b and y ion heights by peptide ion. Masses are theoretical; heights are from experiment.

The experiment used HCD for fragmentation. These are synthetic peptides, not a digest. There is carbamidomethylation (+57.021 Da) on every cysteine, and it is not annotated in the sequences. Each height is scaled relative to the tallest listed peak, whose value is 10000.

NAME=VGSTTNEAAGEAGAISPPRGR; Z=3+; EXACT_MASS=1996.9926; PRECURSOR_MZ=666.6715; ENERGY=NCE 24
Peak m/z;Relative;assignment
655.352;10000;y14 2+
776.895;7324;y16 2+
827.419;6660;y17 2+
949.969;5879;y20 2+
619.834;4873;y13 2+
719.873;4133;y15 2+
584.315;3967;y12 2+
921.459;3386;y19 2+
877.943;3130;y18 2+
157.097;1124;b2
491.283;876;y10 2+
244.129;804;b3
689.310;435;b7
555.804;409;y11 2+
446.225;374;b5
345.177;356;b4
335.193;302;y6 2+
760.347;300;b8
560.267;296;b6
455.764;258;y9 2+
831.384;258;b9
669.379;162;y6
912.448;137;b20 2+
391.735;135;y7 2+
291.677;134;y5 2+
1216.544;92;b14
175.119;78;y1
END

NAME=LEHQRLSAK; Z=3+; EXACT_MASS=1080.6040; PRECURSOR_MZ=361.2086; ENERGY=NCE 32
Peak m/z;Relative;assignment
420.246;10000;y7 2+
147.113;6680;y1
702.426;5923;y6
484.767;2766;y8 2+
218.150;2291;y2
243.134;2117;b2
351.716;1946;y6 2+
305.182;1639;y3
432.738;1605;b7 2+
END

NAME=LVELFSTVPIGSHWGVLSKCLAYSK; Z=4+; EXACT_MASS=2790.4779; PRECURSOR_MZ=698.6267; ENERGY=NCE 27
Peak m/z;Relative;assignment
951.998;10000;y17 2+
635.001;3782;y17 3+
213.160;2455;b2
342.202;2004;b3
1095.572;1227;y20 2+
846.930;855;y15 2+
1001.533;800;y18 2+
779.740;782;y21 3+
730.717;770;y20 3+
668.024;723;y18 3+
455.286;664;b4
1052.056;631;y19 2+
1169.107;557;y21 2+
860.449;428;y23 3+
903.472;308;y16 2+
602.355;303;b5
818.419;246;y14 2+
741.360;207;y6
1225.649;182;y22 2+
1225.661;182;y11
147.113;169;y1
869.455;163;y7
956.487;158;y8
817.435;148;y22 3+
790.435;145;b7
1069.571;137;y9
774.903;126;y13 2+
613.334;111;y11 2+
1411.740;98;y12
397.208;98;y3
706.374;96;y12 2+
689.387;96;b6
701.707;81;y19 3+
535.289;74;y9 2+
564.956;68;y15 3+
602.650;67;y16 3+
234.145;63;y2
893.472;53;y24 3+
581.329;52;y5
889.503;48;b8
END

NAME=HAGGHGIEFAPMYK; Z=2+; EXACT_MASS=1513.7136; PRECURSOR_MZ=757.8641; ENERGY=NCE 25
Peak m/z;Relative;assignment
538.269;10000;y4
977.459;9800;b10
1306.625;9429;y12
689.335;8481;y13 2+
209.103;7261;b2
603.280;5425;b12 2+
310.176;5303;y2
653.816;4912;y12 2+
537.759;4617;b11 2+
489.233;4575;b10 2+
1205.552;3853;b12
1055.523;3269;y9
684.811;3179;b13 2+
906.422;2874;b9
756.375;2395;y6
1368.615;2330;b13
147.113;2111;y1
460.205;1976;b5
END

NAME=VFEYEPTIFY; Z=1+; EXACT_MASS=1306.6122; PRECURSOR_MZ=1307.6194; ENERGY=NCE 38
Peak m/z;Relative;assignment
247.144;10000;b2
376.187;6177;b3
329.150;3176;y2
539.250;738;b4
640.334;474;y5
182.081;414;y1
668.293;240;b5
543.281;136;y4
END